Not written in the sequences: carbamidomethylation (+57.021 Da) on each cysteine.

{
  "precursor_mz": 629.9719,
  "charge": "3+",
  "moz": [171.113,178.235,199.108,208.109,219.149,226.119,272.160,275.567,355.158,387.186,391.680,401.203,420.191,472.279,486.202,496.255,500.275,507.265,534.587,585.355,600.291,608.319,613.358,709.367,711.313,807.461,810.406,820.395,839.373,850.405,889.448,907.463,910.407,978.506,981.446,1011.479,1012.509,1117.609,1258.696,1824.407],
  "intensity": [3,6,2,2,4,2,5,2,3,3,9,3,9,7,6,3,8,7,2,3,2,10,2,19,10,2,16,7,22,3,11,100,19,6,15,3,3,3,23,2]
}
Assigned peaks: 507.265: y4 | 608.319: y5 +T | 709.367: y6 +T | 810.406: y7 +T | 907.463: y8 +P | 978.506: y9 +A | 486.202: b4 | 711.313: b6 +PQ | 839.373: b8 +AG | 910.407: b9 +A | 981.446: b10 +A | 889.448: y8-H2O | 171.113: int. PT-CO | 199.108: int. PT | 226.119: int. QP | 401.203: int. PTTT | 496.255: int. PQAGAA
Assignment: MPEQPQAGAAPTTTFGQR
Probability correct: 0.98
Mods: none | Chemical formula: C80H126N24O27S | Calculated monoisotopic mass: 1886.8945 Da | Matched intensity: 69% | Protein's organism: Trichoplusia ni | Neutral mass: 1886.894 Da

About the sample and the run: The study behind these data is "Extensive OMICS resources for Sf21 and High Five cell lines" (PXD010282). Organisms in this study: Spodoptera frugiperda and Trichoplusia ni. Recorded for this sample: strain: High Five; material: cells; extract: tryptic peptides, high pH reversed-phase prefractionated; method: MaxQuant Andromeda peak list, HCD FTMS. Enzyme: trypsin. The peak lists were processed by MaxQuant, which moves fragments of known charge to their 1+ m/z.